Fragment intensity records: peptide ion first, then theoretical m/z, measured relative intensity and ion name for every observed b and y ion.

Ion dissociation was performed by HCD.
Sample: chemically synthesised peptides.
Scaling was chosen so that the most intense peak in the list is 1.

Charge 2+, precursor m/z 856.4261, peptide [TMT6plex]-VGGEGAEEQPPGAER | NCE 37
<pre>
175.119|0.600 y1
304.162|0.050 y2
329.239|0.600 b1
375.199|0.060 y3
386.260|0.210 b2
432.220|0.070 y4
443.282|0.150 b3
529.273|0.190 y5
572.324|0.370 b4
626.326|1.000 y6
629.346|0.210 b5
700.383|0.330 b6
754.384|0.430 y7
829.425|0.520 b7
883.427|0.300 y8
958.468|0.590 b8
1012.469|0.100 y9
1083.506|0.060 y10
1086.526|0.770 b9
1140.528|0.360 y11
1183.579|0.030 b10
1269.571|0.060 y12
1326.592|0.120 y13
1337.653|0.020 b12
1383.614|0.640 y14
1408.691|0.020 b13
1537.733|0.140 b14
</pre>

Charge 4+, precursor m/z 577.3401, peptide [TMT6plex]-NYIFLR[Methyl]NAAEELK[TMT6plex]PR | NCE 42
<pre>
175.119|0.470 y1
272.172|0.540 y2
315.218|0.040 y3²⁺
344.213|0.480 b1
371.760|0.580 y4²⁺
436.282|0.300 y5²⁺
476.282|0.020 y10³⁺
500.803|0.060 y6²⁺
507.276|0.970 b2
525.819|0.050 b6²⁺
536.322|0.160 y7²⁺
571.840|0.220 y8²⁺
582.840|0.080 b7²⁺
618.359|0.110 b8²⁺
620.361|0.870 b3
628.862|0.350 y9²⁺
653.877|0.120 b9²⁺
679.063|0.060 b13³⁺
711.414|0.160 b14³⁺
718.398|1.000 b10²⁺
742.514|0.040 y4
767.429|0.460 b4
782.920|0.170 b11²⁺
839.462|0.060 b12²⁺
843.996|0.050 y12²⁺
871.556|0.060 y5
880.513|0.140 b5
1000.599|0.060 y6
1071.636|0.040 y7
1142.673|0.030 y8
</pre>

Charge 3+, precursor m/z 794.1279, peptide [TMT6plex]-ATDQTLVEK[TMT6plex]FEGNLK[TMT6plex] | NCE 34
<pre>
301.207|0.370 b1
376.276|0.490 y1
402.255|0.140 b2
489.360|0.190 y2
517.282|1.000 b3
603.403|0.100 y3
645.341|0.150 b4
647.400|0.520 y7²⁺
660.424|0.500 y4
711.922|0.250 y8²⁺
722.924|0.450 b9²⁺
746.388|0.210 b5
761.456|0.230 y9²⁺
789.467|0.400 y5
796.458|0.300 b10²⁺
817.998|0.120 y10²⁺
859.472|0.190 b6
860.980|0.450 b11²⁺
868.522|0.110 y11²⁺
889.490|0.050 b12²⁺
932.551|0.470 y12²⁺
936.535|0.220 y6
946.512|0.260 b13²⁺
958.541|0.130 b7
990.064|0.110 y13²⁺
1003.054|0.120 b14²⁺
1040.588|0.190 y14²⁺
1087.583|0.130 b8
1293.793|0.030 y7
1422.836|0.050 y8
</pre>

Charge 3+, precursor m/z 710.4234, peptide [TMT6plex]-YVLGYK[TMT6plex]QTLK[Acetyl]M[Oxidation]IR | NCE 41
<pre>
175.119|0.620 y1
288.203|0.180 y2
393.234|1.000 b1
492.302|0.670 b2
591.868|0.310 b6²⁺
605.386|0.330 b3
655.897|0.210 b7²⁺
662.407|0.250 b4
706.421|0.420 b8²⁺
762.963|0.240 b9²⁺
819.476|0.040 y6
825.471|0.110 b5
848.016|0.150 b10²⁺
921.534|0.030 b11²⁺
947.534|0.040 y7
</pre>

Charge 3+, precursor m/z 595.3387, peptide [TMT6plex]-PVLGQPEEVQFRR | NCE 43
<pre>
175.119|0.730 y1
239.648|0.020 y3²⁺
303.677|0.040 y4²⁺
327.223|0.030 b1
331.220|0.050 y2
353.211|0.250 y5²⁺
417.733|0.150 y6²⁺
426.291|1.000 b2
478.288|0.040 y3
530.780|0.190 y8²⁺
539.375|0.580 b3
596.397|0.560 b4
606.347|0.040 y4
623.320|0.050 y10²⁺
679.862|0.060 y11²⁺
705.415|0.060 y5
724.456|0.450 b5
805.449|0.040 b12²⁺
834.458|0.030 y6
950.551|0.040 b7
1060.553|0.110 y8
1079.593|0.040 b8
1245.633|0.030 y10
</pre>

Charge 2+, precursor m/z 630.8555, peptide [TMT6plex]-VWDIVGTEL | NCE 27
<pre>
132.102|0.080 y1
261.145|0.190 y2
329.239|0.040 b1
362.192|0.060 y3
419.214|0.090 y4
515.318|0.020 b2
518.282|0.070 y5
630.345|0.350 b3
631.366|0.370 y6
743.429|1.000 b4
842.497|0.880 b5
899.519|0.330 b6
1000.567|0.270 b7
1129.609|0.090 b8
</pre>

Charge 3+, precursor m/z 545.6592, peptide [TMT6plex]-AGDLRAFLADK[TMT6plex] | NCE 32
<pre>
120.081|0.030 immonium F
371.724|0.030 b5²⁺
376.276|0.070 y1
473.256|0.490 b3
491.303|0.030 y2
537.319|0.010 b8²⁺
562.340|0.060 y3
572.837|0.020 b9²⁺
581.861|1.000 y8²⁺
630.351|0.080 b10²⁺
675.424|0.020 y4
893.529|0.010 y6
</pre>